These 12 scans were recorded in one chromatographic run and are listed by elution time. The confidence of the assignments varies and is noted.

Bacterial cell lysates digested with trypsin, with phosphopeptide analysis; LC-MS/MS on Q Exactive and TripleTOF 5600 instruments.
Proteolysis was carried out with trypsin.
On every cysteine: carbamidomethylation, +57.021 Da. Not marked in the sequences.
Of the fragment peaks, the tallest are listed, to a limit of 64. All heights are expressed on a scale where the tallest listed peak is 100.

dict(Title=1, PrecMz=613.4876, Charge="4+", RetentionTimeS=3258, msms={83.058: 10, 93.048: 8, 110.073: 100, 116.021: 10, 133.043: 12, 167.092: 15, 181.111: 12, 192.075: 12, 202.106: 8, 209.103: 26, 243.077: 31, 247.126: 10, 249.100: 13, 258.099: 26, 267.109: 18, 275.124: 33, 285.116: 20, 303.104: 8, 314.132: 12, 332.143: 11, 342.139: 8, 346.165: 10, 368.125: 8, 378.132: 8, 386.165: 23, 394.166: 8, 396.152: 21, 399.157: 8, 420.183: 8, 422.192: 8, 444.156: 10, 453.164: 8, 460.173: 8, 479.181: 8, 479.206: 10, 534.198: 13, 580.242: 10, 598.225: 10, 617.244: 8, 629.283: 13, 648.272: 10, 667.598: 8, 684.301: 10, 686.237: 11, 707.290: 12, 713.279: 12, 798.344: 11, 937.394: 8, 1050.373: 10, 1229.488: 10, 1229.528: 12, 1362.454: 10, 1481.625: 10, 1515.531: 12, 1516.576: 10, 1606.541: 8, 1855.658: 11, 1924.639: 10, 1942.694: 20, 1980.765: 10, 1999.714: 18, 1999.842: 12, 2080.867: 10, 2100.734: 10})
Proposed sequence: unknown

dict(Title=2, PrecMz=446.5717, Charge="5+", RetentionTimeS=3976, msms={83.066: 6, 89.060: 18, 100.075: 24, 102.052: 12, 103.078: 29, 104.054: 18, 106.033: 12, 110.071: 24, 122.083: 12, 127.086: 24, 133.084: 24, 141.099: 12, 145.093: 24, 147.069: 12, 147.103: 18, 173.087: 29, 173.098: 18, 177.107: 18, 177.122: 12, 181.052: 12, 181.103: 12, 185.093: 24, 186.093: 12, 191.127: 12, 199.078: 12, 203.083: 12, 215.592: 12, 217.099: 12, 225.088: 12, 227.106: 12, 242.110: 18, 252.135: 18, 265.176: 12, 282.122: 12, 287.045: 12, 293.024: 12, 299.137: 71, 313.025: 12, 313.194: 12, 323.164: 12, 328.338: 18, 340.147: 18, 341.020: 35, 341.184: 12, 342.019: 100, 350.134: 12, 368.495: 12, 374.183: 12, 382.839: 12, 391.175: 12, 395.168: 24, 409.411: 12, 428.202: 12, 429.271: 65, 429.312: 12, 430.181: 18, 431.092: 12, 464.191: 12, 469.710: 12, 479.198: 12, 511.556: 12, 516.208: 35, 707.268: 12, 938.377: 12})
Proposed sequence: no reliable match

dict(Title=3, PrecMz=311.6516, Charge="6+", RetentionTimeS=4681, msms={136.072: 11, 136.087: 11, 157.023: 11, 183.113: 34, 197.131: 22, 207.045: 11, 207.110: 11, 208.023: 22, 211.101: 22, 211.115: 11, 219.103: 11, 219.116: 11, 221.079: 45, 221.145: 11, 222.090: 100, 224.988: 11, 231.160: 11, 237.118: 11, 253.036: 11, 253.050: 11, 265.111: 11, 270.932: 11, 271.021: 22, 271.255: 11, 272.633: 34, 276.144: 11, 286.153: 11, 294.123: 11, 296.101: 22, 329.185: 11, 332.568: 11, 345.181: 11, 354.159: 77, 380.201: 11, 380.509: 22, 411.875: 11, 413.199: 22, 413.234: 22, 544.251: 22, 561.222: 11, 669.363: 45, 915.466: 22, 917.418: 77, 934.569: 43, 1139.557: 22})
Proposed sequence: unassigned

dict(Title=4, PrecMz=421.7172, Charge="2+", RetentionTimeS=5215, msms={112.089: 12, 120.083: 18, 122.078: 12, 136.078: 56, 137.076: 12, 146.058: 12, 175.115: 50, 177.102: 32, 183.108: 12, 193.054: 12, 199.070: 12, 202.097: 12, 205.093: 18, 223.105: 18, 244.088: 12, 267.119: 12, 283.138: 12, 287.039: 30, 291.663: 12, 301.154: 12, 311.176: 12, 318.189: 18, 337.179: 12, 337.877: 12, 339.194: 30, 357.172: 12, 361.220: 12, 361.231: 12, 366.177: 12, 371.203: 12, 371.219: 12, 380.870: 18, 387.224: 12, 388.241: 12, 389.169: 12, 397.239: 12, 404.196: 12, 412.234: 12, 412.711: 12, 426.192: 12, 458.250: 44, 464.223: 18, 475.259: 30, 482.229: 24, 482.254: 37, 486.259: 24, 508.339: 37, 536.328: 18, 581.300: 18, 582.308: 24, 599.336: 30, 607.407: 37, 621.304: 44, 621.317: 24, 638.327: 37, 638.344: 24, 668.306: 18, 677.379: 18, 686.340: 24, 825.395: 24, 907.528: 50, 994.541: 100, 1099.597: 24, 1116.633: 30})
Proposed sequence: GFYSGRR (prob. 85%)
Elemental formula: C37H55N13O10
Matched intensity: 28%
Bonds covered: 4 of 6
Taxon: Helicobacter pylori
Annotation:
120.083: immonium F
136.078: immonium Y
175.115: y1
177.102: a2
205.093: b2
301.154: internal SGR
371.219: y3-NH3
388.241: y3
412.711: precursor-H2O++
458.250: y4-NH3
464.223: internal YSGR
475.259: y4
621.304: y5-NH3
638.344: y5
668.306: b6

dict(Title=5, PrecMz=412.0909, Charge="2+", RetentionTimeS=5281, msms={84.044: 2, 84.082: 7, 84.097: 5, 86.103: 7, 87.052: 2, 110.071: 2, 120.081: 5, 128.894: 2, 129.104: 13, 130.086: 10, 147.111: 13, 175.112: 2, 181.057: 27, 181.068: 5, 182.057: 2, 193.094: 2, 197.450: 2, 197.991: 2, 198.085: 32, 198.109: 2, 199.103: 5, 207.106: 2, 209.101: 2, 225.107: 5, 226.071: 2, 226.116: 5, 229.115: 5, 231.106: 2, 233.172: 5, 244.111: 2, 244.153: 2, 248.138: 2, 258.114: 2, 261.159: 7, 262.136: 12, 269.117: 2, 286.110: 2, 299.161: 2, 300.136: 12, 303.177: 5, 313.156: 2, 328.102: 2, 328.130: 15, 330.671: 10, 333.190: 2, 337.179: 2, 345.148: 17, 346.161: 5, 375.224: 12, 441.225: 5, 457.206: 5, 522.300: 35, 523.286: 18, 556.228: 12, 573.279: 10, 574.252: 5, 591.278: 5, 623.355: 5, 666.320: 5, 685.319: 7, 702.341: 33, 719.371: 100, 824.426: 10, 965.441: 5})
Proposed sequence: no peptide assigned

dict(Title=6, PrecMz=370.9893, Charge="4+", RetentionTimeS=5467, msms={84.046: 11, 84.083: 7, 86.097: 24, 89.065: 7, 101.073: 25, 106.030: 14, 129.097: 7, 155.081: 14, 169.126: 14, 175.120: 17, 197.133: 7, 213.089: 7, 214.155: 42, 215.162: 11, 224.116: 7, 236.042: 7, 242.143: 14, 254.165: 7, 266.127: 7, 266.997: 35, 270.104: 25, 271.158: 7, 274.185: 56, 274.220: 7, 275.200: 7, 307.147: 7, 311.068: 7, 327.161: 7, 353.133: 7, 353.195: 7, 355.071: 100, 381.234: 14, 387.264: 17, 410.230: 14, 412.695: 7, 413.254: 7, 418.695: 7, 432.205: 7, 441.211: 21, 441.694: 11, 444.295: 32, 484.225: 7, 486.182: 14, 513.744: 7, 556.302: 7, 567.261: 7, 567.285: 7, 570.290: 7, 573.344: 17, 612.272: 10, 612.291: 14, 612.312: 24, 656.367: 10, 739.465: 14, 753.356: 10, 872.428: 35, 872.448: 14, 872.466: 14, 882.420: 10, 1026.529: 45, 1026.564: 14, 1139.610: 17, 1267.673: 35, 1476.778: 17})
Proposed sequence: not identified

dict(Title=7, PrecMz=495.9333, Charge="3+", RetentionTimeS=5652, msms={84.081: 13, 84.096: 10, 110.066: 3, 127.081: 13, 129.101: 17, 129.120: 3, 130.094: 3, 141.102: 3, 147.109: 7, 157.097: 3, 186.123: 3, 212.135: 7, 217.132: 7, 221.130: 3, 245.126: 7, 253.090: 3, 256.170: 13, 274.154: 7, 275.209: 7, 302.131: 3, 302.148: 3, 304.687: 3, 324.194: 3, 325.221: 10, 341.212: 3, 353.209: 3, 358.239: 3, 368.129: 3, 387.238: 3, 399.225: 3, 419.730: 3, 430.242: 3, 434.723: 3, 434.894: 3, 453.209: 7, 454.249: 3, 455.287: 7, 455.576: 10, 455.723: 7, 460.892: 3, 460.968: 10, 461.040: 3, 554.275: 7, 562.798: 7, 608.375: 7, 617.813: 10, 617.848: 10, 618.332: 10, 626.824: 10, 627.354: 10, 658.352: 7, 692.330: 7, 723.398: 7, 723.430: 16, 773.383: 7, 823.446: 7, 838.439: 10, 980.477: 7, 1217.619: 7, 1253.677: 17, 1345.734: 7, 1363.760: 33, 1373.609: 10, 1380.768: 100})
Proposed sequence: KMGAFIEYAIQSK (prob. 50%); alternatively GVFMIDASKDFKK (prob. 20%)
The fragments do not clearly separate these candidates.
Annotation for the leading candidate:
84.081: immonium K-NH3
129.101: y1-H2O
147.109: y1
419.730: y7++
554.275: b10-NH3++
562.798: b10++
617.813: b11-H2O++
618.332: b11-NH3++
626.824: b11++
838.439: y7

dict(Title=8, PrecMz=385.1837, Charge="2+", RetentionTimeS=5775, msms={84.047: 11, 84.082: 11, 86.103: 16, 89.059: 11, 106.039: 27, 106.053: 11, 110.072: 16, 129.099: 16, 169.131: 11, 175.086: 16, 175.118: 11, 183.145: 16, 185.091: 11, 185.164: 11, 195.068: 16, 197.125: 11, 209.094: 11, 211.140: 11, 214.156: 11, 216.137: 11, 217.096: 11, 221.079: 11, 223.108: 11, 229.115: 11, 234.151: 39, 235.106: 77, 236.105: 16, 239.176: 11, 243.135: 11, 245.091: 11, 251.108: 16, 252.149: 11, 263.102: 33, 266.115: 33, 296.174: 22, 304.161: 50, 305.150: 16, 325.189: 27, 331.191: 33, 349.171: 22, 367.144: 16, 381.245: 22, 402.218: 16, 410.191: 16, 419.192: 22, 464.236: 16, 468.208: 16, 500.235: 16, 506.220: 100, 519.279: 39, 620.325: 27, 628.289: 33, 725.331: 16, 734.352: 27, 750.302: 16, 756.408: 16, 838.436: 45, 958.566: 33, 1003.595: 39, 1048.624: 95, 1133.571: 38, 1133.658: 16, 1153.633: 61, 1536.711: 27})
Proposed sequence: unidentified

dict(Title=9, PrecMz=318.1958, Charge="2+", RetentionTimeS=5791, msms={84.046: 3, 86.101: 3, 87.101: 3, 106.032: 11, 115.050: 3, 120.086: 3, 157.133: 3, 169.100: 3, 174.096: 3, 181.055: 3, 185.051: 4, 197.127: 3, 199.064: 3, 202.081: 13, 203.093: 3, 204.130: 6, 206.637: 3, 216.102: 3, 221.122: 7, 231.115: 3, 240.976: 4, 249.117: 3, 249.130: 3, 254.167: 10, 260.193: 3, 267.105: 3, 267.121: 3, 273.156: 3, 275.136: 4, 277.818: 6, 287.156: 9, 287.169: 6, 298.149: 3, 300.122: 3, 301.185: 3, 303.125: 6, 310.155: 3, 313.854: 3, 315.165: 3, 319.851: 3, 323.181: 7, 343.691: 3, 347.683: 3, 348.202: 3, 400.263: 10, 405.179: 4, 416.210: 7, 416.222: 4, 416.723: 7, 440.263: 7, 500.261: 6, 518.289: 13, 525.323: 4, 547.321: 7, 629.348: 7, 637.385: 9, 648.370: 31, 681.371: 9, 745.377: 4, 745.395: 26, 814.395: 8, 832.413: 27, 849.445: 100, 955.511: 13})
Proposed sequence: no reliable match

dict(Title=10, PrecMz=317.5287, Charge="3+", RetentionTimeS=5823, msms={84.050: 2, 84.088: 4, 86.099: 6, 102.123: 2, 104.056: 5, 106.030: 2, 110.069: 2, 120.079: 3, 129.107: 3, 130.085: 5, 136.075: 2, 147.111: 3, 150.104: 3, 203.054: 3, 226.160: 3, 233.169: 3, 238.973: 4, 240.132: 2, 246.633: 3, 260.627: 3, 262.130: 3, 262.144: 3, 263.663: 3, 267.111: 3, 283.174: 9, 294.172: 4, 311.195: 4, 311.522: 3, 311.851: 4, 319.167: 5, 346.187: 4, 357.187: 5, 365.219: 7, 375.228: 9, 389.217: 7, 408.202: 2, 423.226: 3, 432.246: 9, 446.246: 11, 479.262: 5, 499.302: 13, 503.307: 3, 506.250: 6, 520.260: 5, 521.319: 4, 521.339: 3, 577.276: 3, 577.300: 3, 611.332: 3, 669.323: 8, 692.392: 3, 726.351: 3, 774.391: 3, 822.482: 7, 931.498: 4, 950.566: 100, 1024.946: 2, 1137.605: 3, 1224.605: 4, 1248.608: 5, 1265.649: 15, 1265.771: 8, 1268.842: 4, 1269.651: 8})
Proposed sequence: KKESLAFK (prob. 85%)
Elemental formula: C44H75N11O12
Matched intensity: 40%
Bonds covered: 6 of 7
Annotation:
86.099: immonium L/I
120.079: immonium F
129.107: b2++
130.085: y1-NH3
147.111: y1
283.174: y5++
294.172: y2
311.522: precursor-H2O+++
311.851: precursor-NH3+++
365.219: y3
822.482: y7
950.566: precursor

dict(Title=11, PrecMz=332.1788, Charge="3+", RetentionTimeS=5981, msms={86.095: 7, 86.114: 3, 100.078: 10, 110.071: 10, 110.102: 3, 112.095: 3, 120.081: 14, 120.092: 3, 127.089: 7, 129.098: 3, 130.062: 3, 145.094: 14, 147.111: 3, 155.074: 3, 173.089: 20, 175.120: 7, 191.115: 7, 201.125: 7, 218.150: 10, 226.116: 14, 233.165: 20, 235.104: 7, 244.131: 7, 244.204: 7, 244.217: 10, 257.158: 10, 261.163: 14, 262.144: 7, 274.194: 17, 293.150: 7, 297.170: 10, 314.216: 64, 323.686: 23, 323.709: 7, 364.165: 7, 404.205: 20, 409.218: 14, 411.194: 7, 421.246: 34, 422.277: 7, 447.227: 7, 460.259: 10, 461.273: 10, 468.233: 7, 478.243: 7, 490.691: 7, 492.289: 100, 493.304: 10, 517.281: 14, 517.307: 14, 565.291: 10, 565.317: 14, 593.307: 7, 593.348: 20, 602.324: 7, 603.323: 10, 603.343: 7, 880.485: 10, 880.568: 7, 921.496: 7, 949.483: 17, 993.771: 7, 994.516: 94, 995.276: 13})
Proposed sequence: no confident match

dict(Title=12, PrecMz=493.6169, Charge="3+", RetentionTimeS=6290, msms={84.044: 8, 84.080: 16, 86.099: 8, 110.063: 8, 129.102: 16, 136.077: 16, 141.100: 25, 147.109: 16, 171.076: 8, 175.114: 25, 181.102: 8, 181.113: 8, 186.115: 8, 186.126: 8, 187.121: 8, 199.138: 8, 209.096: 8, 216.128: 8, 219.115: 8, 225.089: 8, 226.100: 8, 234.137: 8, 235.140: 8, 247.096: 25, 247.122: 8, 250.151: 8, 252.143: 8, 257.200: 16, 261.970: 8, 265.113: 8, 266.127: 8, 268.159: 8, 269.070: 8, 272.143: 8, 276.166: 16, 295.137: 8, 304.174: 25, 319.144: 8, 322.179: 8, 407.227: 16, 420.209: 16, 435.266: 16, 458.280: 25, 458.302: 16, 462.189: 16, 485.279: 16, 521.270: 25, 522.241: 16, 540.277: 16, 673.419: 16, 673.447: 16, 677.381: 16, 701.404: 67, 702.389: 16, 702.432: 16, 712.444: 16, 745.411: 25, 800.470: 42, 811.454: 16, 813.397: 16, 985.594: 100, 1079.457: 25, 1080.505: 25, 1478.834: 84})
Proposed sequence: HALIQNESKPLTK (prob. 90%)
Elemental formula: C65H111N19O20
Matched intensity: 24%
Bonds covered: 7 of 12
Taxon: Helicobacter pylori
Annotation:
84.044: immonium E-H2O
84.080: immonium K-NH3
86.099: immonium L/I
129.102: y1-H2O
147.109: y1
181.113: a2
209.096: b2
304.174: b3-H2O
322.179: b3
435.266: b4
458.302: y4
673.419: y6
677.381: b6
1478.834: precursor